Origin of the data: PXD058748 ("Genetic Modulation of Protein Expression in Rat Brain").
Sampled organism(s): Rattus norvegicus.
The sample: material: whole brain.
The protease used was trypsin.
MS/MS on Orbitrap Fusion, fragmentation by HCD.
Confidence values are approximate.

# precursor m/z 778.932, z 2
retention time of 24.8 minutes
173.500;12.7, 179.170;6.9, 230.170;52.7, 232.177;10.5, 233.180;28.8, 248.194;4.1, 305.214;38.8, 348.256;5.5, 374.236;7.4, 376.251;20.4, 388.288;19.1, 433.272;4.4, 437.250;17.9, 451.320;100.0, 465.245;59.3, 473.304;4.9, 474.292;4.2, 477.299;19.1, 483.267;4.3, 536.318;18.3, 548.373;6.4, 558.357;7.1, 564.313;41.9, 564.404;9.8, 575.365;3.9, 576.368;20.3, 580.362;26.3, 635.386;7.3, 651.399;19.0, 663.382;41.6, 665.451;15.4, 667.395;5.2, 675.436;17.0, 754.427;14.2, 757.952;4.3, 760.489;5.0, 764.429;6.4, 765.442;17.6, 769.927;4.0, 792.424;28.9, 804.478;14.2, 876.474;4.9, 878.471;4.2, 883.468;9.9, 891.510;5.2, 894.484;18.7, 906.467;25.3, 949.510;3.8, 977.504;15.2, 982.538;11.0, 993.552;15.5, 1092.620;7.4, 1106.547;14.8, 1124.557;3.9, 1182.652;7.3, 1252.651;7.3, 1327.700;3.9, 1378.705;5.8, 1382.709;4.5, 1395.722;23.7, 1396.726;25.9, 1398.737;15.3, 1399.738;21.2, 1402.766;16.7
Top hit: (tmtpro)-C(cam)VVENAEK(tmtpro), probability 99%
Mods: a TMTpro tag on the N-terminus, carbamidomethylation on C1 and a TMTpro tag on K8
Calculated monoisotopic mass: 1555.8525 Da
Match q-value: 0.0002
Protein match: Sodium-dependent neutral amino acid transporter SLC6A17 (Slc6a17, P31662)
Species: Rattus norvegicus
Residues whose order the peaks leave open: none
Ion assignments: 451.320 (y1); 465.245 (b1); 564.313 (b2); 663.382 (b3); 305.214 (cleaved tag); 792.424 (b4); 580.362 (y2); 906.467 (b5); 651.399 (y3); 894.484 (y5); 536.318 (a2); 437.250 (a1); 765.442 (y4); 993.552 (y6); 977.504 (b6); 1106.547 (b7); 1092.620 (y7); 635.386 (a3); 764.429 (a4); 876.474 (y5-H2O); 878.471 (a5); 769.927 (p-H2O 2+); 949.510 (a6)
Probable co-eluting peptide: (tmtpro)-ATVVESSEK(tmtpro), charge 2, m/z 779.45; its peaks: 477.299 (b2); 576.368 (b3); 667.395 (y3); 675.436 (b4); 754.427 (y4); 804.478 (b5); 883.468 (y5); 891.510 (b6); 982.538 (y6); 1182.652 (y8)